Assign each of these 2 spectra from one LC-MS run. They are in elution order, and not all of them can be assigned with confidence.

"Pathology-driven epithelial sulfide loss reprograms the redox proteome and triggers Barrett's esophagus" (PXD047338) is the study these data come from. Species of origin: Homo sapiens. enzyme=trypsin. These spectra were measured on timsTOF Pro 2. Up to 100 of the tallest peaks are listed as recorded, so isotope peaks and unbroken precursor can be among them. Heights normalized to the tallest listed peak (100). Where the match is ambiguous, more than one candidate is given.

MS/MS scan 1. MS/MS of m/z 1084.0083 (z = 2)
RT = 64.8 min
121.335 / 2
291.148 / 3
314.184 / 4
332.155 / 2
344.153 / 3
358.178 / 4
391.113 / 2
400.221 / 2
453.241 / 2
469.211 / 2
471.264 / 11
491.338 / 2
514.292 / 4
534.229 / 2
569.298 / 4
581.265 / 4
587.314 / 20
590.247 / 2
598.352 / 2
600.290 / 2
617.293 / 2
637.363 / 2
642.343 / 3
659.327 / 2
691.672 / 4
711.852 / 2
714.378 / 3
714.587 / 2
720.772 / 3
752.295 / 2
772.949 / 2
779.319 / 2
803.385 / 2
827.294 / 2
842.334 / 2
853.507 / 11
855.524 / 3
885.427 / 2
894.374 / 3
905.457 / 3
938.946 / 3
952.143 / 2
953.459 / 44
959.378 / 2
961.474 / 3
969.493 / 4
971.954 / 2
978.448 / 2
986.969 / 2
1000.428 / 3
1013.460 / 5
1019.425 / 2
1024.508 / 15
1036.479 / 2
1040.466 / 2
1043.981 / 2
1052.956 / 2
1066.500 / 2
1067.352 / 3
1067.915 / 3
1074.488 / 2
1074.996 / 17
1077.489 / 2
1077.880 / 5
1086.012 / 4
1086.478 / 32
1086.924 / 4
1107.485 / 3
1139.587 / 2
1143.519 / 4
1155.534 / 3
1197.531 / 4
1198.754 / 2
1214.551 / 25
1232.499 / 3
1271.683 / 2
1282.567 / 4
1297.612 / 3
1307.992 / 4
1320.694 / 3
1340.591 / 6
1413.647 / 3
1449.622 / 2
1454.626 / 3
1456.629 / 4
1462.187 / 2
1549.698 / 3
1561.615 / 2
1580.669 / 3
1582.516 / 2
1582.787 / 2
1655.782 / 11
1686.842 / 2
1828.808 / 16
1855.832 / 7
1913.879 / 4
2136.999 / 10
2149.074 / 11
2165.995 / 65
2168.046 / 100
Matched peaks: none made
First choice: not identified

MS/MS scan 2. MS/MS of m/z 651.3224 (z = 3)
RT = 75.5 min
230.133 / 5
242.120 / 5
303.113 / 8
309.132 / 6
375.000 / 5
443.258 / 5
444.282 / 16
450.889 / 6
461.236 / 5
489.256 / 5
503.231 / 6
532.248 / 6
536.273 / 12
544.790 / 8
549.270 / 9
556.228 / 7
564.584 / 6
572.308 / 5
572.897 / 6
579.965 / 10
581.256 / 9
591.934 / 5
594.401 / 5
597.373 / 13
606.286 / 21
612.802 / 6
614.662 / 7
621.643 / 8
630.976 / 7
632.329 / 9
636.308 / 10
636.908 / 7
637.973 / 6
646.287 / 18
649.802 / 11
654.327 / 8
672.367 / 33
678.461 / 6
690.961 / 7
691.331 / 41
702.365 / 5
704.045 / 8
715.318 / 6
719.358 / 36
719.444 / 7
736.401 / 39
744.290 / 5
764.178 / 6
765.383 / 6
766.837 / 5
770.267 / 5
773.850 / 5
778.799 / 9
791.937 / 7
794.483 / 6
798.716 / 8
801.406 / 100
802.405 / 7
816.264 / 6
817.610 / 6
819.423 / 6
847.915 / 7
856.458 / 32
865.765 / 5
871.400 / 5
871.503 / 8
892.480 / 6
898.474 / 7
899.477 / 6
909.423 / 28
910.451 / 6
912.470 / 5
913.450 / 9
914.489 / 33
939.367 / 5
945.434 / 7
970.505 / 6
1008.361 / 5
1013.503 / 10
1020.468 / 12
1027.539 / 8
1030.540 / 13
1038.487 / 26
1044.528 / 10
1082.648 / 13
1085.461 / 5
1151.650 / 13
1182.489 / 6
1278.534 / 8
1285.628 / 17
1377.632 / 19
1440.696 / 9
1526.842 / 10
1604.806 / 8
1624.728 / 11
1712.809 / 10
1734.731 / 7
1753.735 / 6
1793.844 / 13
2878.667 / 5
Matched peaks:
* 444.28 = y4
* 672.37 = y6 +NN
* 801.41 = y7 +E
* 914.49 = y8 +I
* 702.37 = y12++
* 549.27 = b5
* 606.29 = b6 +G
* 719.36 = b7 +L
* 1038.49 = b9 +W(+3.99)E
* 532.25 = b5-NH3
* 1020.47 = b9-H2O
* 1377.63 = b12-NH3
* 802.41 = y7 13C
First choice: KGFSEGLW(+3.99)EIENNPTVK [0.40]